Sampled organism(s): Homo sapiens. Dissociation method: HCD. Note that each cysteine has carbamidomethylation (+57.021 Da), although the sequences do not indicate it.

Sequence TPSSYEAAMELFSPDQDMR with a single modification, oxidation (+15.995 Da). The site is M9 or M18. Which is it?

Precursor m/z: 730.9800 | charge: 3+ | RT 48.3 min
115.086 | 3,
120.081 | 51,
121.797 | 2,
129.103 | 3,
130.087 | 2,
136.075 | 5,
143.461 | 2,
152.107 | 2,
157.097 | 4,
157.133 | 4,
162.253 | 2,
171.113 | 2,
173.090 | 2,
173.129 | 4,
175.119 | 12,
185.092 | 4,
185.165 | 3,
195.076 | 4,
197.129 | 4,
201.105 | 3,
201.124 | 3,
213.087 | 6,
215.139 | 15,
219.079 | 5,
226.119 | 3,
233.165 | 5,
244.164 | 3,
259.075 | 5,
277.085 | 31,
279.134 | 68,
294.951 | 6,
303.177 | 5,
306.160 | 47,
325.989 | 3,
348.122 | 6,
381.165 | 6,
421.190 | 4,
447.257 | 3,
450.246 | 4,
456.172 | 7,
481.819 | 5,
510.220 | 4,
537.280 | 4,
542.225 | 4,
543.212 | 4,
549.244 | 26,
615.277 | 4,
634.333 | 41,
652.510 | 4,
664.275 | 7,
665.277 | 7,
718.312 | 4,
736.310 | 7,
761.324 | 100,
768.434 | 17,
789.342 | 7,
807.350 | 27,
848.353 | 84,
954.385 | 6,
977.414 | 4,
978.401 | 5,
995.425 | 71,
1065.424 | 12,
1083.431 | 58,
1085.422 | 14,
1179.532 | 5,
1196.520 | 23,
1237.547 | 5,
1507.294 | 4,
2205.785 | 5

So it is M9: TPSSYEAAM(ox)ELFSPDQDMR. Looking at y6 at 761.324, y7 at 848.353 and y8 at 995.425, the match is with M9, not with M18.

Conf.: 0.99
Annotation: {"120.08": "immonium F", "136.08": "immonium Y", "157.10": "internal PS-CO", "171.11": "a2", "175.12": "y1", "185.09": "internal PS", "213.09": "internal PD", "219.08": "internal AM(ox)", "259.08": "internal M(ox)E-H2O", "277.09": "internal M(ox)E", "306.16": "y2", "348.12": "internal AM(ox)E", "381.17": "y6++", "421.19": "y3", "456.17": "internal PDQD", "549.24": "y4", "664.28": "y5", "665.28": "b6", "736.31": "b7", "761.32": "y6", "789.34": "b8-H2O", "807.35": "b8", "848.35": "y7", "954.39": "b9", "977.41": "y8-H2O", "978.40": "y8-NH3", "995.43": "y8", "1065.42": "b10-H2O", "1083.43": "b10", "1196.52": "b11", "1237.55": "y10"}